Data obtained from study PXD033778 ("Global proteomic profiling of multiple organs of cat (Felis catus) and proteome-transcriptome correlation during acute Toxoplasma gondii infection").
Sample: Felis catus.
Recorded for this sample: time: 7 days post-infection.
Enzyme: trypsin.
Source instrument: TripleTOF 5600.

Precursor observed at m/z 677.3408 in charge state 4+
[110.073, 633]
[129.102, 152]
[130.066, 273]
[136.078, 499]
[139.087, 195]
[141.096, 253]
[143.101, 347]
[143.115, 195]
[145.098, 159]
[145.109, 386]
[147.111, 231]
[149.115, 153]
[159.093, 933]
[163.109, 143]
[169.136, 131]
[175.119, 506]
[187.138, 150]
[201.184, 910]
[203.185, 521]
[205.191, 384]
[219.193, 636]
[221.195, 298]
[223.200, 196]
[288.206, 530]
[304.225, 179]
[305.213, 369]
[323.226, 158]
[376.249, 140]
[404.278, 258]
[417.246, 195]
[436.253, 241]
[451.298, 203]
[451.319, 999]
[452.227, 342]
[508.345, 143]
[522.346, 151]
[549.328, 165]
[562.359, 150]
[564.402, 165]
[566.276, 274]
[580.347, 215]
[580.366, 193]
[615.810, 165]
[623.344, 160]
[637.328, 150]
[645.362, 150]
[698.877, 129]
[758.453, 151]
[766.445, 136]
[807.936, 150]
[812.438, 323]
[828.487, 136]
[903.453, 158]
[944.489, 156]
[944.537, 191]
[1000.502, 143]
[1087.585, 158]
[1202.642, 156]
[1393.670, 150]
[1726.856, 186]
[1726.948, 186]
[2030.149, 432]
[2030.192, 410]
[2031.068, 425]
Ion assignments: 110.073 is imm H | 136.078 is imm Y | 159.093 is imm W | 305.213 is whole tag | 436.253 is b(1) | 451.319 is y(1) | 452.227 is b(5)^2 | 549.328 is b(2) | 562.359 is y(2)-H2O | 566.276 is b(7)^2 | 580.366 is y(2) | 615.810 is b(8)^2 | 766.445 is y(3) | 903.453 is b(5) | 1000.502 is b(6) | 1393.670 is b(9)
Best candidate: [iTRAQ8plex]-MIHGC[Carbamidomethyl]PMVYAFTNNWEK[iTRAQ8plex], very high
Modified residues: an iTRAQ 8-plex tag on the N-terminus, carbamidomethylation on C5 and an iTRAQ 8-plex tag on K17; Calculated mass: 2705.3378 Da; Intensity explained: 31%; Cleavages seen: 10 of 16; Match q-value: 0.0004; From protein: Sulfotransferase (SULT1B1, M3W895); Protein positions: 14-30; Organism: Felis catus; Precursor neutral mass: 2705.334 Da; Order not shown by the fragments: H3-C5, A10-N14